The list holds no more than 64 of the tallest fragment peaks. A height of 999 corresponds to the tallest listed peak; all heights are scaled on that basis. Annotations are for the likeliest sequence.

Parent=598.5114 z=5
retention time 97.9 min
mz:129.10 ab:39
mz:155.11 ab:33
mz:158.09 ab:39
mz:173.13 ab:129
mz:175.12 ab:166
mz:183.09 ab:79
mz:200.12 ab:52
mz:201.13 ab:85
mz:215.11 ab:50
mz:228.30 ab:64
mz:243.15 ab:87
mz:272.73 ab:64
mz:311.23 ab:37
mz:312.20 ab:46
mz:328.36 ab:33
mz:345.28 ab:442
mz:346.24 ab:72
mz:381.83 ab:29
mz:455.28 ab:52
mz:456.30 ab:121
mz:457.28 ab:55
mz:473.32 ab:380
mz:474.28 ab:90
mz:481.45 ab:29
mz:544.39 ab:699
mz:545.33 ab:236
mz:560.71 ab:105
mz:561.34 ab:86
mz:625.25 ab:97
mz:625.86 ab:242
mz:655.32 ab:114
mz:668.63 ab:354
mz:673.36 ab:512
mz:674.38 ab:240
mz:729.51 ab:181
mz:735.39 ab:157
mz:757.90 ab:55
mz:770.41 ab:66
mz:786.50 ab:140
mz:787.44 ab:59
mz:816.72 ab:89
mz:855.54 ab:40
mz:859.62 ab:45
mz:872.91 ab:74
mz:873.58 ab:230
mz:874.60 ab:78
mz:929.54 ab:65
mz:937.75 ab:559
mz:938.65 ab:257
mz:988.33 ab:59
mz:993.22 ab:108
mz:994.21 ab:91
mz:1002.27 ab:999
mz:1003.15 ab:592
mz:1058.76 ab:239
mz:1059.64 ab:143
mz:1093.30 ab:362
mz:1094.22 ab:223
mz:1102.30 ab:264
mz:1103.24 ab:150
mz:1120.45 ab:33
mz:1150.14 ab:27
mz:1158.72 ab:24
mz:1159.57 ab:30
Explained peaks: 129.10 is b2++; 158.09 is y1-NH3; 173.13 is y3++; 175.12 is y1; 272.73 is y5++; 345.28 is y3; 381.83 is b6++; 455.28 is y4-H2O; 456.30 is y4-NH3; 473.32 is y4; 474.28 is y4 isotope; 544.39 is y5; 545.33 is y5 isotope; 560.71 is b9++; 655.32 is y6-H2O; 668.63 is b16+++; 673.36 is y6; 674.38 is y6 isotope; 786.50 is y7; 787.44 is y7 isotope; 816.72 is b13++; 855.54 is y8-H2O; 872.91 is b14++; 873.58 is y8; 874.60 is y8 isotope; 937.75 is b15++; 1002.27 is b16++; 1058.76 is b17++; 1093.30 is b18-H2O++; 1102.30 is b18++; 1120.45 is b9; 1158.72 is b19++
Peptide call: KKQDFDENDILRELEELSLEAQGIR - 0.99
Modified residues: none
Calculated mass: 2987.5200 Da
Cleavages seen: 14 of 24
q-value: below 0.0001
From protein: Eukaryotic translation initiation factor 5B (Eif5b, Q05D44)
Species: Mus musculus
Precursor neutral mass: 2987.521 Da

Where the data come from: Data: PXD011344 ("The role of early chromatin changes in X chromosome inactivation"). The sample analysed here came from Mus musculus. Experimental condition: strain: TX1072 female embryonic stem cell line or derived clone; material: embryonic stem cell nuclear extract; extract: anti-FLAG immunoprecipitation, on-bead digest. For digestion, trypsin was used. Acquisition details: instrument Orbitrap Fusion, fragmentation HCD. Fragment tolerance: 0.5 m/z.